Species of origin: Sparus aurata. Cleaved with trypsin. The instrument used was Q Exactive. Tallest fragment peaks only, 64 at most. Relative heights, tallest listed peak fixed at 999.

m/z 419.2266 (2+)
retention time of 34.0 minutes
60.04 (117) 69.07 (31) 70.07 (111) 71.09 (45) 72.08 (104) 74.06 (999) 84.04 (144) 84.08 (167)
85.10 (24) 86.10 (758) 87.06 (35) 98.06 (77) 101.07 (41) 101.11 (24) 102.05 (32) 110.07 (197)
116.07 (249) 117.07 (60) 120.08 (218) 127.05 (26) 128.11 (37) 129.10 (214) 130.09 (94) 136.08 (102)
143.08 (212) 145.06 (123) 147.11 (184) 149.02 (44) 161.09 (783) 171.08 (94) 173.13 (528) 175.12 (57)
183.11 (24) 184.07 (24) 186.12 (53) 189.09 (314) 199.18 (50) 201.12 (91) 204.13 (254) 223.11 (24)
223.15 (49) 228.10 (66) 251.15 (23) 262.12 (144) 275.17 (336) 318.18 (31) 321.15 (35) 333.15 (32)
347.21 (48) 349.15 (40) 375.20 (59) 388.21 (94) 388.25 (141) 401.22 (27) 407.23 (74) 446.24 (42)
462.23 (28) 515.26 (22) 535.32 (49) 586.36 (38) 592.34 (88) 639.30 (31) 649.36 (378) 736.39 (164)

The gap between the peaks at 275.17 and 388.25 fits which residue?
For a gap of 113.08, the match is leucine or isoleucine (L/I), with residue mass 113.08.

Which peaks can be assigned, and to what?
147.11: y1
204.13: y2
275.17: y3
388.25: y4
535.32: y5
592.34: y6
649.36: y7
736.39: y8
189.09: b2
129.10: y1-H2O
130.09: y1-NH3
186.12: y2-H2O
171.08: b2-H2O
228.10: b3-H2O
74.06: a1
161.09: a2
117.07: internal-SG-CO
127.05: internal-SG-H2O
145.06: internal-SG
262.12: internal-GGF
318.18: internal-GFL
349.15: internal-SGGF
375.20: internal-GGFL
60.04: immonium S
84.08: immonium K-NH3
86.10: immonium L/I
101.11: immonium K
120.08: immonium F

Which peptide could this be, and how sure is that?
TSGGFLAGK (0.99)

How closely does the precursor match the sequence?
That is an error of -0.7 ppm, since the calculated m/z is 419.2269.

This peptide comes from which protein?
Glutathione S-transferase rho (LOC115579343, A0A671U273), residues 225 to 233; it is shared, with other genes numbering 1.